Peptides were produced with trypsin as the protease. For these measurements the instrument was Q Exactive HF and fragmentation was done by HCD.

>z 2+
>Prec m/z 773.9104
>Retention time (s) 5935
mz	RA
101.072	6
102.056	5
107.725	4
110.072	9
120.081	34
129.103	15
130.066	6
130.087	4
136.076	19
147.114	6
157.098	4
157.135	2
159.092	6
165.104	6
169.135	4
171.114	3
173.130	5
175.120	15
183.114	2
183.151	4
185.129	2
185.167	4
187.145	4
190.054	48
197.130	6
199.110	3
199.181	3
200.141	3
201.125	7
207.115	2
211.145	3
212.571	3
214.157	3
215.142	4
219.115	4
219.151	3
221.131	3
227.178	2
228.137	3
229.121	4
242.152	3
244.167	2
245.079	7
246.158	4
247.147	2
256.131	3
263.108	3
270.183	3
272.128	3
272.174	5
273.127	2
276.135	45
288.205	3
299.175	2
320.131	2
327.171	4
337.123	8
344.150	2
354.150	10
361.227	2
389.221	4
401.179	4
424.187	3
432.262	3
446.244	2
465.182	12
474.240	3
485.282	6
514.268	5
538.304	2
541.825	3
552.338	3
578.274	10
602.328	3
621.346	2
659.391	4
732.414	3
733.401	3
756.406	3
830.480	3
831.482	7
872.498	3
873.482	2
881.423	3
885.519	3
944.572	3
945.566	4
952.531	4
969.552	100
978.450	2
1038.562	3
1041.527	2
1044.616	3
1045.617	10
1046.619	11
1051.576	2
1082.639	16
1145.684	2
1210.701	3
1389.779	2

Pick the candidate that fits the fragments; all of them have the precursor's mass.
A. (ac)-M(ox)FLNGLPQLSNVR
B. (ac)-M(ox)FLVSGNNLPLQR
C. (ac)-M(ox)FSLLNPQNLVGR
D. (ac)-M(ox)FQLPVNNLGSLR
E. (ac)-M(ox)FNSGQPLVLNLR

D ((ac)-M(ox)FQLPVNNLGSLR).

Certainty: 99%
Assignments: y1 at 175.12; y2 at 288.21; y4 at 432.26; y6 at 659.39; y8 at 872.50; y9 at 969.55; y9^2 at 485.28; y10 at 1082.64; y10^2 at 541.83; y11 at 1210.70; b1 at 190.05; b2 at 337.12; b3 at 465.18; b4 at 578.27; y7-17 at 756.41; y9-17 at 952.53; b2-64 at 273.13; b4-64 at 514.27; internal-PV-28 at 169.14; internal-LG at 171.11; internal-SL-28 at 173.13; internal-SL-18 at 183.11; internal-LP-28 at 183.15; internal-PV at 197.13; internal-NL-28 at 200.14; internal-SL at 201.13; internal-LP at 211.15; internal-QL-28 at 214.16; internal-NL at 228.14; internal-QL at 242.15; internal-FQ at 276.14; internal-FQL at 389.22; internal-PVNNL at 538.30; Imm-Q at 101.07; Imm-F at 120.08